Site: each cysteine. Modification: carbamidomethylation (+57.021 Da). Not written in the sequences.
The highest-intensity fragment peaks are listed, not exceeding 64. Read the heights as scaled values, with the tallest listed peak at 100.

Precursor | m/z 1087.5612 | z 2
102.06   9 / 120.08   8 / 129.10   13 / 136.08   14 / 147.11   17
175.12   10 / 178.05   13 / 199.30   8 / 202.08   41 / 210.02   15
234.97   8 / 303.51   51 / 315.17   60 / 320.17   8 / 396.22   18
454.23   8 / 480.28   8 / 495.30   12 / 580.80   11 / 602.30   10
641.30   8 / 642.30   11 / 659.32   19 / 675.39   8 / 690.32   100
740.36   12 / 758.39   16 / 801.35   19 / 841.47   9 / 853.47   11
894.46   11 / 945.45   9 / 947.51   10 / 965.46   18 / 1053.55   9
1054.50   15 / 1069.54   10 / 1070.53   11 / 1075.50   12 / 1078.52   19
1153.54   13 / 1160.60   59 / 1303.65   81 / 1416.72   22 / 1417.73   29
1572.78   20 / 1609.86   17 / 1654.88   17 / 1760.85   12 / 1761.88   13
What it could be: {"SNLVGMGVLPLQFQPGNGW(diox)K": "85%", "anything else": "15%"}
Mods: dioxidation on W19
Calculated monoisotopic mass: 2173.0990 Da
Precursor error: +4.1 ppm
Protein: Aconitate hydratase (acnA, A0ABT6TQS6)
Location: 814-833
Observed mass: 2173.108 Da
Order not fixed by the main ion series: S1-N2, G5-M6, P10-Q12, F13-Q14, P15-W19
Fragment ions:
120.08: imm. F
129.10: y(1)-H2O
147.11: y(1)
202.08: b(2)
315.17: b(3)
396.22: b(4)-H2O
454.23: b(5)-NH3
602.30: b(6)
641.30: b(7)-H2O
642.30: b(7)-NH3
659.32: b(7)
690.32: y(6)
758.39: b(8)
801.35: y(7)-NH3
853.47: b(9)-H2O
965.46: y(8)
1303.65: y(11)
1416.72: y(12)
1417.73: y(12) isotope
1760.85: y(16)

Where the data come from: The origin of the sample is Cohnella sp. Culture supernatants in LDS buffer, short NuPAGE run, in-gel trypsin digestion; nanoLC C18 110 min gradient on Q Exactive HF-X, positive DDA HCD; MaxQuant LFQ. Enzymatic digestion was performed using trypsin. Fragmentation method: HCD.